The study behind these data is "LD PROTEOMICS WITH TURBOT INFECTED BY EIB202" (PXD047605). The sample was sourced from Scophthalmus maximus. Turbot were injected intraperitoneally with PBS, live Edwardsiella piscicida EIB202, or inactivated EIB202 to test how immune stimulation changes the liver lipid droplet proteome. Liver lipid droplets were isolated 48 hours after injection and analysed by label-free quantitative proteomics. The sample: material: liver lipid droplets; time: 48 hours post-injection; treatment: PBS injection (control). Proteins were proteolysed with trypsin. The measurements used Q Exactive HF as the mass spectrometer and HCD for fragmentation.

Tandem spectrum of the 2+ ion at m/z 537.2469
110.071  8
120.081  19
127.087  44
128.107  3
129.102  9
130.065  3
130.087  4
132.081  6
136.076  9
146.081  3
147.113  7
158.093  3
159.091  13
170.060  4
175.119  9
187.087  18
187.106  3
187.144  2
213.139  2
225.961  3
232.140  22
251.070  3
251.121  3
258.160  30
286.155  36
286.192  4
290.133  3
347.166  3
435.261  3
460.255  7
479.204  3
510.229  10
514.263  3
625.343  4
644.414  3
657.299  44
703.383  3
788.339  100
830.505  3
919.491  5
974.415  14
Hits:
1. VWMFYDGR 99%
Molecular formula: C51H68N12O12S
Mass error: -0.7 ppm
Share of listed intensity explained: 66%
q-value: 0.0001
Order not fixed by the main ion series: none
What each peak is:
- y6+, 788.339
- y5+, 657.299
- b2+, 286.155
- a2+, 258.160
- y2+, 232.140
- imm. F, 120.081
- y7+, 974.415
- imm. W, 159.091
- y4+, 510.229
- y1+, 175.119
- imm. Y, 136.076
- y7-NH3++, 479.204
- y3+, 347.166
- y1-NH3+, 158.093